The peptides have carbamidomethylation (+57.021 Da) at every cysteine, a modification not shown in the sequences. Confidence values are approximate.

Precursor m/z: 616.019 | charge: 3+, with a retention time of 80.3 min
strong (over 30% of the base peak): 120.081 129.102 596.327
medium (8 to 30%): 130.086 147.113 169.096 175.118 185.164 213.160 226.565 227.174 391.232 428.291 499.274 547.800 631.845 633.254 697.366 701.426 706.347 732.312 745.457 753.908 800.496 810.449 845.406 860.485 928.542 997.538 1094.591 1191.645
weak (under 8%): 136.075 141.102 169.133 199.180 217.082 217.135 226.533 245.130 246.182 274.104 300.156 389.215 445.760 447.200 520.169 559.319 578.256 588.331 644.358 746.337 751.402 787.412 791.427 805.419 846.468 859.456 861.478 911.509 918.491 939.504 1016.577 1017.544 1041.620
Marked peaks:
147.113  y1
246.182  y2
588.331  y5
701.426  y6
800.496  y7
928.542  y8
1041.620  y9
578.256  b5
706.347  b6
805.419  b7
918.491  b8
751.402  b13++
129.102  y1-H2O
130.086  y1-NH3
911.509  y8-NH3
169.096  b2-NH3
787.412  b7-H2O
136.075  Imm-Y
Likeliest peptide: KGNYDKVIQVIENVVK (very strong)
Elemental formula: C83H140N22O25 | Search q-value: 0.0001 | Taxon: Fervidobacterium pennivorans | Residues whose order the peaks leave open: K1-D5, E12-N13

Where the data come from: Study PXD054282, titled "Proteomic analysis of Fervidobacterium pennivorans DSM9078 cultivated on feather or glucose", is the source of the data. The sample originates from Fervidobacterium pennivorans DSM 9078. Sample conditions: strain: DSM 9078; genome: CP003260. Protein digestion was performed with trypsin. The spectra were recorded on Orbitrap Exploris 480.